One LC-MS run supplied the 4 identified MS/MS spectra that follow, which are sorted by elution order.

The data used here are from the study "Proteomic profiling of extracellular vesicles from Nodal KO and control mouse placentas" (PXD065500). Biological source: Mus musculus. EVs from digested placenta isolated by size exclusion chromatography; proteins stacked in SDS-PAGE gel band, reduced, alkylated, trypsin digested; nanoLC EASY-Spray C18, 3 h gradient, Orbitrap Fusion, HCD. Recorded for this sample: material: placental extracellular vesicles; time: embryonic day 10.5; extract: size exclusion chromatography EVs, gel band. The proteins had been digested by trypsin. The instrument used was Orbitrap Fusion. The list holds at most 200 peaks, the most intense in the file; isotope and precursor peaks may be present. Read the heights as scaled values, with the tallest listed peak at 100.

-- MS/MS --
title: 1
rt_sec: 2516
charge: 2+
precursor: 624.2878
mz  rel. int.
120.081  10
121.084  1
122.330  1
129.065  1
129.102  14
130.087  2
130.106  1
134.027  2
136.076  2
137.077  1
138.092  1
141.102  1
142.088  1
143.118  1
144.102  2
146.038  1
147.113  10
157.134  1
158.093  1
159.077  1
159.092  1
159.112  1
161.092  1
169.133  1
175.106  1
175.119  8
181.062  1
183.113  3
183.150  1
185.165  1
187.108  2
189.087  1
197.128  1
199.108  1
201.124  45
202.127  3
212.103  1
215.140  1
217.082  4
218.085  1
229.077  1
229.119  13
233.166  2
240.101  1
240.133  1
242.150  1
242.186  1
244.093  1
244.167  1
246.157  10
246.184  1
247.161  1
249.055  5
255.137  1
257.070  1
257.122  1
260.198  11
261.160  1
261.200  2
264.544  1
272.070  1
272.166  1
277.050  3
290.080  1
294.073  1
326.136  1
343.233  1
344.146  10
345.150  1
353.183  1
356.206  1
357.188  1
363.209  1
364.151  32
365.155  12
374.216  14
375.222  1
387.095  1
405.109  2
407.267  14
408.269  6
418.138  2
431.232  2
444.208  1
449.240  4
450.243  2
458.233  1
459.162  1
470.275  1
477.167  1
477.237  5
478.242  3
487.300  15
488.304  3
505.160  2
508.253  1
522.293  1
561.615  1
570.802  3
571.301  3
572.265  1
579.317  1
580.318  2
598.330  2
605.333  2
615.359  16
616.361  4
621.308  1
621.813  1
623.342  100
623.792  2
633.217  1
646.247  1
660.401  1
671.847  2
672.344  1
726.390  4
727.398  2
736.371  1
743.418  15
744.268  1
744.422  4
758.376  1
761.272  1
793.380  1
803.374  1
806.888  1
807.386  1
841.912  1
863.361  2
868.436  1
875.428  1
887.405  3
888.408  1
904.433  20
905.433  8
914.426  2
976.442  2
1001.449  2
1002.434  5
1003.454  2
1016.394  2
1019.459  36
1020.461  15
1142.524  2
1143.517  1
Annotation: y1 +R 175.119; y2 +A 246.157; y3 +Q 374.216; y4 +L 487.300; y5 +Q 615.359; y6 +Q 743.418; y7 +C[+58.0055] 904.433; y8 +D 1019.459; b2 +DL 229.119; b3 +D 344.146; b4 +C[+58.0055] 505.160; b5 +Q 633.217; b6 +Q 761.272; y1-NH3 158.093; y3-H2O 356.206; y3-NH3 357.188; y4-NH3 470.275; y5-NH3 598.330; y6-NH3 726.390; y7-NH3 887.405; y7-NH3^2 444.208; y8-H2O 1001.449; b3-H2O 326.136; a2 201.124; a4 477.167; QL internal 242.150; DC[+58.0055]-CO internal 249.055; QQ internal 257.122; DC[+58.0055] internal 277.050; C[+58.0055]Q internal 290.080; DC[+58.0055]Q internal 405.109; C[+58.0055]QQ internal 418.138; a2 iso1 202.127; y2 iso1 247.161; b3 iso1 345.150; y3 iso1 375.222; y4 iso1 488.304; y5 iso1 616.361; y6-NH3 iso1 727.398; y6 iso1 744.422; y7-NH3 iso1 888.408; y7 iso1 905.433; y8 iso1 1020.461
Possible sequences:
#1 DLDC[+58.0055]QQLQAR (confidence 90%)
Source protein: Early endosome antigen 1 (Eea1, Q8BL66)

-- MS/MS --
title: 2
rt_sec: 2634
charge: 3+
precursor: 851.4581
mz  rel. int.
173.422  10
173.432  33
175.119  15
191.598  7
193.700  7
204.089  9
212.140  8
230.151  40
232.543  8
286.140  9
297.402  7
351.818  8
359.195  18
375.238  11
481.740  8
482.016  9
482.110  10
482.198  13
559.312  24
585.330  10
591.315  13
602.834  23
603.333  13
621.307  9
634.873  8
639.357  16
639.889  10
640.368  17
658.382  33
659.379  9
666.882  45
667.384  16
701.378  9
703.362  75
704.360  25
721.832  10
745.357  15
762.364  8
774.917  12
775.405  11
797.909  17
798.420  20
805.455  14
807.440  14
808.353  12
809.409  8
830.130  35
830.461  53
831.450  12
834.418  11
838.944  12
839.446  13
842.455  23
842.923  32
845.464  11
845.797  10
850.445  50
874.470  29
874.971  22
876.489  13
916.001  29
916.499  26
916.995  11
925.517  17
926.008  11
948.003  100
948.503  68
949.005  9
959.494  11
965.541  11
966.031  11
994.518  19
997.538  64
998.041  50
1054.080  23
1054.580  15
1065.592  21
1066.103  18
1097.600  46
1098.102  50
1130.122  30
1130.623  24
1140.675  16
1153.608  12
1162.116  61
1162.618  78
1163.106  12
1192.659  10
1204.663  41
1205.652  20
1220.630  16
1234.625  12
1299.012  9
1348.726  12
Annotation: y1 +R 175.119; y6 703.362; y7 +K 831.450; y8 +Y 994.518; y10 +PI 1204.663; y10^2 602.834; y11^2 +K 666.882; y13^2 +TD 774.917; y14^2 +Q 838.944; y15^2 +A 874.470; y16^2 +F 948.003; y17^2 +V 997.538; y18^2 +L 1054.080; y19^2 +S 1097.600; y20^2 +E 1162.116; b2 +TK 230.151; b3 +E 359.195; b5 +SL 559.312; b6 +V 658.382; b7 +F 805.455; b8 +A 876.489; b11 +QTD 1220.630; b12 +K 1348.726; b16^2 925.517; y6-CH4SO 639.357; y10-CH4SO 1140.675; y11-CH4SO^2 634.873; y16-CH4SO^2 916.001; y19-CH4SO^2 1065.592; y20-CH4SO^2 1130.122; y20-NH3^2 1153.608; b2-H2O 212.140; b6-H2O 640.368; b17-NH3^2 965.541; precursor-CH4SO^3 830.130; precursor-H2O^3 845.464; y10^2 iso1 603.333; b6 iso1 659.379; y11^2 iso1 667.384; y6 iso1 704.360; precursor-CH4SO^3 iso1 830.461; y14^2 iso1 839.446; precursor-H2O^3 iso1 845.797; y15^2 iso1 874.971; y16-CH4SO^2 iso1 916.499; y16-CH4SO^2 iso2 916.995; b16^2 iso1 926.008; y16^2 iso1 948.503; y16^2 iso2 949.005; b17-NH3^2 iso1 966.031; y17^2 iso1 998.041; y18^2 iso1 1054.580; y19-CH4SO^2 iso1 1066.103; y19^2 iso1 1098.102; y20-CH4SO^2 iso1 1130.623; y20^2 iso1 1162.618; y20^2 iso2 1163.106; y10 iso1 1205.652
Possible sequences:
#1 TKESLVFAQTDKPIYKPGQM(ox)VR (confidence 98%)
Molecular formula: C114H186N30O34S
Share of listed intensity explained: 77%
Source protein: Alpha-2-macroglobulin-P (A2m, Q6GQT1)
Stretches of unproven order: T1-K2, T10-D11, P13-I14, P17-V21

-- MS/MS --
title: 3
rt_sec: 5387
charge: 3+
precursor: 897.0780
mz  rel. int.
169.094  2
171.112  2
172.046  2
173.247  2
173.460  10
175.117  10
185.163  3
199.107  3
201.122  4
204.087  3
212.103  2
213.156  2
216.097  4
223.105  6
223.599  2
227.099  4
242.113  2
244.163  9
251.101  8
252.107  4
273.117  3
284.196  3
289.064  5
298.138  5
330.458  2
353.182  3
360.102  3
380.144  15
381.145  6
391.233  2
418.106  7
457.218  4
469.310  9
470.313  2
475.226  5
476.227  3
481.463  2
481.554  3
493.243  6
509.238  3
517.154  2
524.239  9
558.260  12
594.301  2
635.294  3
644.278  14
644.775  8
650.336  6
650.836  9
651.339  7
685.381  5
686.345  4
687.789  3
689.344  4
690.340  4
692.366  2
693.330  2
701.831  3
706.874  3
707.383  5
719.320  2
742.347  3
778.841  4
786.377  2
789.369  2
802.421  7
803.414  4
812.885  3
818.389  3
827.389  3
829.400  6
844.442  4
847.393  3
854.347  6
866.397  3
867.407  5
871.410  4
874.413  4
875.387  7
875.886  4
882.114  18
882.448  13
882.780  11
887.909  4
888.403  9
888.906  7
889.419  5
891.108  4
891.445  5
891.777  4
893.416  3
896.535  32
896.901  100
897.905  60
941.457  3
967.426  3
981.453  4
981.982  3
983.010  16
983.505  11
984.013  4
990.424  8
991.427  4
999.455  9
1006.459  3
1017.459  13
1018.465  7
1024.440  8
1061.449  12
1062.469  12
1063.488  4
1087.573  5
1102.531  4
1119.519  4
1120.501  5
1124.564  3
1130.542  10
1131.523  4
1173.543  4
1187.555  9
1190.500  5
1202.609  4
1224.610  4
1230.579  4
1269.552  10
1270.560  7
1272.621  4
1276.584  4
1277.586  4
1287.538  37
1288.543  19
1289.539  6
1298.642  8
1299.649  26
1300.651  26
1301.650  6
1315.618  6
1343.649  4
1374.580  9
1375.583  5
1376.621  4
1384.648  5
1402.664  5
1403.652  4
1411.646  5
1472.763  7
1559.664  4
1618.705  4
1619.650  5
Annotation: y2 +PK 244.163; y3 +F 391.233; y7 829.400; y8 +C[+58.0055] 990.424; y9 +A 1061.449; y10 +E 1190.500; y11 +P 1287.538; y11^2 644.278; y12 +S 1374.580; y12^2 687.789; y14 +GQ 1559.664; b4 457.218; b5 +T 558.260; b8 +PFS 889.419; b9 +Q 1017.459; b9^2 509.238; b10 +L 1130.542; b11 +G 1187.555; b11^2 594.301; b12 +Q 1315.618; b13 +S 1402.664; b13^2 701.831; y11-H2O 1269.552; b8-H2O 871.410; b9-H2O 999.455; b13-H2O 1384.648; b13-NH3^2 693.330; GQS internal 273.117; PEA internal 298.138; y11^2 iso1 644.775; y8 iso1 991.427; b9 iso1 1018.465; y9 iso1 1062.469; y9 iso2 1063.488; y11-H2O iso1 1270.560; y11 iso1 1288.543; y11 iso2 1289.539; y12 iso1 1375.583; b13 iso1 1403.652
Possible sequences:
#1 ATFHTPFSQLGQSPEAC[+58.0055]SSYTFPK (confidence 90%)
Source protein: Enoyl-CoA delta isomerase 2 (Eci2, Q9WUR2)

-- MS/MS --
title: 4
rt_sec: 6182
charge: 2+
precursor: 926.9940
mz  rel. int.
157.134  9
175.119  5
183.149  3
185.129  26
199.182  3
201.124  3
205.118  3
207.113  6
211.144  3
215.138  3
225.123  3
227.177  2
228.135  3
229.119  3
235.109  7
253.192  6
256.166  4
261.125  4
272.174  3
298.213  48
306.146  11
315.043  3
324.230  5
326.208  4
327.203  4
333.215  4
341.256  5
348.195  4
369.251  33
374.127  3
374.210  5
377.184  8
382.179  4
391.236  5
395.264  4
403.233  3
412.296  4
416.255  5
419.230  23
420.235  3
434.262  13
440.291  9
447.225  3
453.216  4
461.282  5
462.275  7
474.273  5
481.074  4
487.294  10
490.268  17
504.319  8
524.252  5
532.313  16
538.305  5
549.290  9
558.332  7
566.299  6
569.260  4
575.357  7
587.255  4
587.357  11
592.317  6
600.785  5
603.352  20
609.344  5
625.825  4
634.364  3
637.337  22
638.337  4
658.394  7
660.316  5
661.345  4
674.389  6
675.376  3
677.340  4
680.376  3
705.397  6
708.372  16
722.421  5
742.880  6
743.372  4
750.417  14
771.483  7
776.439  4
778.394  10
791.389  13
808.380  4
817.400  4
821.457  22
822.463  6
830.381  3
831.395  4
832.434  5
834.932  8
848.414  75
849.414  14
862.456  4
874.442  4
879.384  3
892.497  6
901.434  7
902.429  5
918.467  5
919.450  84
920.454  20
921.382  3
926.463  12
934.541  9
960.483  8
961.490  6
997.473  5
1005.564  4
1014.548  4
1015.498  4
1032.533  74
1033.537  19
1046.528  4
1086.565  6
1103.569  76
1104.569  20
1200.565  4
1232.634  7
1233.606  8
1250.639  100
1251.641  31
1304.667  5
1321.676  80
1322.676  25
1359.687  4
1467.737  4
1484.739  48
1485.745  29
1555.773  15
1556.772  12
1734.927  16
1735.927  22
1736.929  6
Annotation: y1 +R 175.119; y2 +M 306.146; y3 +A 377.184; y4 +L 490.268; y5 +L 603.352; y6 +F 750.417; y7 +A 821.457; y8 +A 892.497; y12^2 675.376; b10 1032.533; b11 +A 1103.569; b12 +F 1250.639; b12^2 625.825; y16-H2O^2 874.442; b10-NH3 1015.498; b12-H2O 1232.634; b12-NH3 1233.606; b16-NH3^2 831.395; precursor-NH3^2 918.467; LLA internal 298.213; AAFL internal 403.233; ELFG internal 447.225; y7 iso1 822.463; b10 iso1 1033.537; b11 iso1 1104.569; b12 iso1 1251.641
Possible sequences:
#1 SSSELFGPRAAFLLAMR (confidence 90%)
Molecular formula: C83H133N23O23S
Share of listed intensity explained: 33%
Source protein: Cullin-7 (Cul7, Q8VE73)
Stretches of unproven order: S1-L5, F6-R9